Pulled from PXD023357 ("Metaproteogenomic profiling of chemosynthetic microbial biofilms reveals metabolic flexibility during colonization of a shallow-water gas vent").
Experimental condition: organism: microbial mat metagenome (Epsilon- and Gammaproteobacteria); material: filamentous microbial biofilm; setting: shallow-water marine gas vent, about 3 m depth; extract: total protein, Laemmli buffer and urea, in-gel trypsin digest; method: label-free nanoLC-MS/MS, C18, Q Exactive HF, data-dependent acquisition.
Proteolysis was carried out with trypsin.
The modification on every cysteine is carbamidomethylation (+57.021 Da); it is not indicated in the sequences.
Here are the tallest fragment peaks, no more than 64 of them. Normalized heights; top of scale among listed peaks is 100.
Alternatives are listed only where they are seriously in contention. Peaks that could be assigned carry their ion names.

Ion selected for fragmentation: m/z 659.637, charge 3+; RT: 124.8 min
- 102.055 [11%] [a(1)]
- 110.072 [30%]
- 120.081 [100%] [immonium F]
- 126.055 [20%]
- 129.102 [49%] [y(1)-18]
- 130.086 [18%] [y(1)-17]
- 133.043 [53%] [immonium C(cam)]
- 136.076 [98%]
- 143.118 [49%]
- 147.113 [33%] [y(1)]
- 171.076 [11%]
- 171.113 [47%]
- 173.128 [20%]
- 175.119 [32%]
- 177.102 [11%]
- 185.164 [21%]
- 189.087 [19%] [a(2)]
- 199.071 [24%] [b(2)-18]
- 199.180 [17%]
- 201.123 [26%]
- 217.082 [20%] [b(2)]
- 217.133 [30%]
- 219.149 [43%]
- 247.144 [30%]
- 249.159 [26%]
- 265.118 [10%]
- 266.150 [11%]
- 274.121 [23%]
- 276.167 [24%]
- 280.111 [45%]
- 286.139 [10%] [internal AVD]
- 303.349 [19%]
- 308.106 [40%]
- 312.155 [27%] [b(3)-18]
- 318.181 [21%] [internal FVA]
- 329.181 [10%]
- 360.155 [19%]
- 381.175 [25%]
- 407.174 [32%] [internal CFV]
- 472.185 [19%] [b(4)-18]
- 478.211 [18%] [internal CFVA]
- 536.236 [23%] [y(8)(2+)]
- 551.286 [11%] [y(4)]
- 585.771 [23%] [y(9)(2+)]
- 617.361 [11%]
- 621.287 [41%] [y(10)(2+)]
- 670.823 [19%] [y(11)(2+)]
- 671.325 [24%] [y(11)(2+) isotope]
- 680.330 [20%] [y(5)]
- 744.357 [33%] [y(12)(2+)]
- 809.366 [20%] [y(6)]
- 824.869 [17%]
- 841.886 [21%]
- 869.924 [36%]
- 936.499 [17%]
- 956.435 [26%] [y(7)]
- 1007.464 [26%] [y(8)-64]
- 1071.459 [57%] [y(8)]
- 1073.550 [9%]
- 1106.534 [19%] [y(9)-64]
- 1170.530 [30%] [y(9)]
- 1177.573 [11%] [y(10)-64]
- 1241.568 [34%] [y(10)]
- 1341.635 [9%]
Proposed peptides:
1) ESLCFVAVDFEEEM[Oxidation]KK: very strong, 99%
Calculated monoisotopic mass: 1975.8907 Da
Matched intensity: 50%
Cleavages seen: 11 of 15
Residues whose order the peaks leave open: E1-S2, L3-C4, E13-K15